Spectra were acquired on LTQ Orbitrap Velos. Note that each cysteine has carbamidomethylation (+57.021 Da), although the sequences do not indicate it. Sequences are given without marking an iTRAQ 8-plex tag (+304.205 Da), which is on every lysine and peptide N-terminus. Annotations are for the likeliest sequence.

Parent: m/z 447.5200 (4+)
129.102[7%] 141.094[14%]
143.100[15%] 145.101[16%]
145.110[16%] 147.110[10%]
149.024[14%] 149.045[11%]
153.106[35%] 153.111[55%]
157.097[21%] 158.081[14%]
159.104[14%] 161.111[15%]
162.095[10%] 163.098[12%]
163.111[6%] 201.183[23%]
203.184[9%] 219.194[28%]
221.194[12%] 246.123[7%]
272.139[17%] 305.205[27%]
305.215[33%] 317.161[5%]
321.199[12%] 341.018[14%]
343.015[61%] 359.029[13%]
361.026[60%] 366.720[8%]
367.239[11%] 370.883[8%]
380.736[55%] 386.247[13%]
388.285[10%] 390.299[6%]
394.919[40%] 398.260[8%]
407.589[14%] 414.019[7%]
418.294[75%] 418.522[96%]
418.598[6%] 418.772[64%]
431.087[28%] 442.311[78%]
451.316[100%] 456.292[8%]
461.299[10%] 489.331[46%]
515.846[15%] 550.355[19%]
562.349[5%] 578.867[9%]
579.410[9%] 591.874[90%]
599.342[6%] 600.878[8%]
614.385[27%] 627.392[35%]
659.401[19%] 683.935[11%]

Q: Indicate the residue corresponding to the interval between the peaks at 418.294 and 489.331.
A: The interval measures 71.037 and matches alanine (A), residue mass 71.037.

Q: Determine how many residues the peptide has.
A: 7 amino acid residues.

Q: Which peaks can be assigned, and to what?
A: 451.32 -> y1 +K, 442.31 -> y2^2+ +K, 515.85 -> y3^2+ +F, 599.34 -> y4^2+ +S(+79.97), 418.29 -> b1 +I, 489.33 -> b2 +A, 550.36 -> y4-98^2+, 600.88 -> y5-98^2+, 659.40 -> b4-98, 390.30 -> a1, 305.22 -> intact tag

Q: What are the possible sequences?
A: IATS(+79.97)FKK
Probability correct: 95%
Runners-up: none

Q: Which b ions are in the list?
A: b1 and b2.

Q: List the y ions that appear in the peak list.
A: y1, y2, y3 and y4.

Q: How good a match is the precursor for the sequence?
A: Against the calculated m/z of 447.5203, the error is -0.7 ppm.